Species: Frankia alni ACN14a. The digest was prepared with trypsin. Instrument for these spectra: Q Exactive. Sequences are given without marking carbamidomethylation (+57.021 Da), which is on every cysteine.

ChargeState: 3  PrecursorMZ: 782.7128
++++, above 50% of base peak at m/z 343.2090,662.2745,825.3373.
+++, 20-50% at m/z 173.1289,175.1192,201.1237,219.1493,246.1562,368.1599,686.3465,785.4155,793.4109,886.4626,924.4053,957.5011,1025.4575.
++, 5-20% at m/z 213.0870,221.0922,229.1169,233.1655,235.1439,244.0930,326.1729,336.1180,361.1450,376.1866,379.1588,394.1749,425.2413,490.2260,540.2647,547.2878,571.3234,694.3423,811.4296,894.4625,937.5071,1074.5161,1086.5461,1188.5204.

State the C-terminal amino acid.
R = arginine.

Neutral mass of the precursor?
Take the m/z, subtract 1.00728, multiply what remains by 3, and you get 2345.117 Da.

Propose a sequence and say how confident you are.
FVSNVDPTDVWEATVDLDPAR
Reliability: 0.99
Lower-ranked matches: none close

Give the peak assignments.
[(175.1192, "y1"), (219.1493, "a2"), (246.1562, "y2"), (326.1729, "int. LDP"), (343.2090, "y3"), (547.2878, "b5"), (571.3234, "y5"), (686.3465, "y6"), (785.4155, "y7"), (886.4626, "y8"), (957.5011, "y9"), (1074.5161, "b10"), (1086.5461, "y10")]

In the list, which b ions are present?
b5 and b10.